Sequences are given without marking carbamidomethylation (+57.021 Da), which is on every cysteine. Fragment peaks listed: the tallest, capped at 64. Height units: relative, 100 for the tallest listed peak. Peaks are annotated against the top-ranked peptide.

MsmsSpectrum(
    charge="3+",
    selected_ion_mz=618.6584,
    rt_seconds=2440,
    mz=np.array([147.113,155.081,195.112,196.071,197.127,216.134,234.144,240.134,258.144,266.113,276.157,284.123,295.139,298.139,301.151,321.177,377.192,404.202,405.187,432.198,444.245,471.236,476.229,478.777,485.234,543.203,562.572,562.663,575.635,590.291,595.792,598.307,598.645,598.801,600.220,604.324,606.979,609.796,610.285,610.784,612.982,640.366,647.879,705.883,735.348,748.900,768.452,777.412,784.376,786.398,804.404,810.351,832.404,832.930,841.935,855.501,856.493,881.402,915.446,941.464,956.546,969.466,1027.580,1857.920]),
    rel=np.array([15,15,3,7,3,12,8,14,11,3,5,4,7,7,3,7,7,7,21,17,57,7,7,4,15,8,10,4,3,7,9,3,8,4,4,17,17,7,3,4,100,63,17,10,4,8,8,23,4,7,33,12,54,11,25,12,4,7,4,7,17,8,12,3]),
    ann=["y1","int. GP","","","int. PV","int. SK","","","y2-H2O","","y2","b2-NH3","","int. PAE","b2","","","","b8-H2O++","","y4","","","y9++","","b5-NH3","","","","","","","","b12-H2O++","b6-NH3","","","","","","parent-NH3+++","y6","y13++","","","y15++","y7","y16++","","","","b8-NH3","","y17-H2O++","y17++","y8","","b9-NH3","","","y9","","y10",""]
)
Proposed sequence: [Carbamyl]-KEGSDGPLATSKPVPAEK, probability 99%
Calculated monoisotopic mass: 1852.9531 Da | Bond coverage: 12 of 17 | Protein: Signal recognition particle receptor subunit alpha (SRPRA, P08240) | Organism: Homo sapiens

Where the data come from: Sample organism: Homo sapiens. Sample conditions: strain: NB4; material: cells; medium: RPMI-1640; method: label-free nanoLC-MS/MS, Q Exactive, Top10 HCD. Enzyme: trypsin. MS2 fragmentation method: HCD.